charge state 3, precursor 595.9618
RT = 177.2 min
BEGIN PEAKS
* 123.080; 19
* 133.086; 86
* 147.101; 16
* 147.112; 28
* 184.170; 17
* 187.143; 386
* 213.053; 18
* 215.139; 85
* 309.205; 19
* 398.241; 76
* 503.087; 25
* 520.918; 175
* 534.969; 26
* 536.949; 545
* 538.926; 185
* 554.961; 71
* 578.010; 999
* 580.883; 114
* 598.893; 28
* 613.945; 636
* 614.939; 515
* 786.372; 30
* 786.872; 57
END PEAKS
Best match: unknown

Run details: Source species: Saccharomyces cerevisiae. Experimental condition: material: whole cell lysate, affinity pulldown eluate; medium: YPD; time: mid-exponential phase. For digestion, trypsin was used. The instrument was Q Exactive.